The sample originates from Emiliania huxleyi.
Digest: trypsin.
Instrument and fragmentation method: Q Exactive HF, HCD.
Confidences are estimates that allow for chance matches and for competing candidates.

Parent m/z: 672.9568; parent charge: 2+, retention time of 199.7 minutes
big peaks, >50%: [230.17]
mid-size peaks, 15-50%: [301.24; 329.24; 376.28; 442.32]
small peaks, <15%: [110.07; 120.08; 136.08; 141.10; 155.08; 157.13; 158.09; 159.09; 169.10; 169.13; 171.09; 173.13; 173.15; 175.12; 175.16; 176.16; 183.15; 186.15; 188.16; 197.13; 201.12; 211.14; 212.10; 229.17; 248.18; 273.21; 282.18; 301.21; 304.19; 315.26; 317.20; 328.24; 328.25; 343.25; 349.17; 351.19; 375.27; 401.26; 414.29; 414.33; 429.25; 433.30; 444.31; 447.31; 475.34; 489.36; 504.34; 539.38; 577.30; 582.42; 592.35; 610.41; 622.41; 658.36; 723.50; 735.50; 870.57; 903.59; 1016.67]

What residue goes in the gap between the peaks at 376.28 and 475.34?
Spacing 99.06 -> valine (V), residue mass 99.07.

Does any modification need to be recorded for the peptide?
Yes. Mods: a TMT 6/10/11-plex tag on the N-terminus and a TMT 6/10/11-plex tag on K8.

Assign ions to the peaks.
y1 +K(tmt) at 376.28; y2 +V at 475.34; y3 +F at 622.41; y4 +I at 735.50; y6 +PA at 903.59; y7 +L at 1016.67; b1 +(tmt)-V at 329.24; b2 +L at 442.32; b3 +P at 539.38; b4 +A at 610.41; b5 +I at 723.50; b6 +F at 870.57; a1 at 301.24; a2 at 414.33; a4 at 582.42; internal-PA-CO at 141.10; internal-PA at 169.10; internal-LP-CO at 183.15; internal-LP at 211.14; internal-LPA at 282.18; internal-PAIF at 429.25; imm. F at 120.08; cleaved tag at 230.17

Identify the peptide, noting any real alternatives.
(tmt)-VLPAIFVK(tmt) (very high, 99%)